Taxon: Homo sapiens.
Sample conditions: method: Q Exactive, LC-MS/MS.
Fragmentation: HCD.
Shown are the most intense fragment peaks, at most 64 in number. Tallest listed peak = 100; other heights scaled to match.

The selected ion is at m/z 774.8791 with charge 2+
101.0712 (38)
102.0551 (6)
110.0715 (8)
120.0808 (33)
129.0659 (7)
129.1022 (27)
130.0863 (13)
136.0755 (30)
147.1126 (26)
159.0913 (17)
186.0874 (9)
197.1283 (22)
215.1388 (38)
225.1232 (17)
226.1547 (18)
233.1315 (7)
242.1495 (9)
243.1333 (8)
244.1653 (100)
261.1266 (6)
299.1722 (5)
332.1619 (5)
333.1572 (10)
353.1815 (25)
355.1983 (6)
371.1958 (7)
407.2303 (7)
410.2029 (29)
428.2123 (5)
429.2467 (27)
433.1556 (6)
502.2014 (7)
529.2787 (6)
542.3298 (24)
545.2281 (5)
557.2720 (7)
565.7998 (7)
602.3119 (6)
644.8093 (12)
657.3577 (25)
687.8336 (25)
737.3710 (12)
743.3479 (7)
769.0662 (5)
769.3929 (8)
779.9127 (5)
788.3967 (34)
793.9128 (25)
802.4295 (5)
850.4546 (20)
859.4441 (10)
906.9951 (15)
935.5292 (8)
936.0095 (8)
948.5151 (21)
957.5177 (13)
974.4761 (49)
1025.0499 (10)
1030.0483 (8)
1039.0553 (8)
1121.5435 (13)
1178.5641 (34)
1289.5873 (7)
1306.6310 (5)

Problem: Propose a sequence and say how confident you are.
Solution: ELQGFWMDIGQPK
Chance of being right: 0.99
Not ruled out: nothing close

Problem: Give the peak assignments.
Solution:
101.0712 → imm Q
102.0551 → a1
120.0808 → imm F
129.1022 → y1-18
130.0863 → y1-17
147.1126 → y1
159.0913 → imm W
186.0874 → int. QG
215.1388 → a2
225.1232 → b2-18
226.1547 → y2-18
242.1495 → int. LQ
243.1333 → b2
244.1653 → y2
299.1722 → int. LQG
333.1572 → int. QGF
353.1815 → b3-18
355.1983 → y3-17
371.1958 → b3
410.2029 → b4-18
428.2123 → b4
429.2467 → y4
433.1556 → int. WMD
542.3298 → y5
557.2720 → b5-18
644.8093 → y11-18(2+)
657.3577 → y6
743.3479 → b6-18
788.3967 → y7
974.4761 → y8
1121.5435 → y9
1178.5641 → y10
1289.5873 → y11-17
1306.6310 → y11

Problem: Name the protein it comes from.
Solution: Mannose-1-phosphate guanylyltransferase catalytic subunit beta (GMPPB, Q9Y5P6), residues 211 to 223.

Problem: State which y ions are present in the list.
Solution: y1, y2, y4, y5, y6, y7, y8, y9, y10 and y11.